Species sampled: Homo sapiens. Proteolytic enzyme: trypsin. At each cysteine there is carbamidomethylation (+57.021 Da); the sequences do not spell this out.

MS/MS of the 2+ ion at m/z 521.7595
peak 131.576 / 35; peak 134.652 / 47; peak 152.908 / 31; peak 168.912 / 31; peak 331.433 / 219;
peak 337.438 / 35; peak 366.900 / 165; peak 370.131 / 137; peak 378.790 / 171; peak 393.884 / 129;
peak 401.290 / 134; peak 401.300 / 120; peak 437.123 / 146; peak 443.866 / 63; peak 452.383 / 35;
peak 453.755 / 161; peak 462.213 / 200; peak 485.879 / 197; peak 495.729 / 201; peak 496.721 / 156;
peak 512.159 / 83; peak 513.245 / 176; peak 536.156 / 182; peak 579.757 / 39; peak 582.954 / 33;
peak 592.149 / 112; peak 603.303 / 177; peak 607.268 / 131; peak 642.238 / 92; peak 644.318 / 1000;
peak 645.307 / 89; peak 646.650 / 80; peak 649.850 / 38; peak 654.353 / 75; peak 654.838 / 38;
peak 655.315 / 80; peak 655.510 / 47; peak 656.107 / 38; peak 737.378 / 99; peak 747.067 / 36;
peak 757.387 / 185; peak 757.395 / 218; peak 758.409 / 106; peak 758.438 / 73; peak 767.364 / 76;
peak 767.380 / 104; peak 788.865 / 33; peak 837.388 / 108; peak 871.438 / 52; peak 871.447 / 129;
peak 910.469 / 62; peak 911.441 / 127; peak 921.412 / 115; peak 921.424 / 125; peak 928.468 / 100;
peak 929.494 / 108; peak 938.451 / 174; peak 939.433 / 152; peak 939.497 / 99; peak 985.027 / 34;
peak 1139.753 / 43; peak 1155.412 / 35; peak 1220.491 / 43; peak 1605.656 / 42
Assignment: NGNIY(ph)ILR
Est. probability: 0.50
Alternatives: NGNIY(ph)LIR, probability 0.50
Fragment ions under the best match: 401.29 -> y3 | 644.32 -> y4 | 757.40 -> y5 | 871.45 -> y6 | 928.47 -> y7 | 642.24 -> b5 | 911.44 -> y7-NH3 | 513.25 -> precursor-NH3^2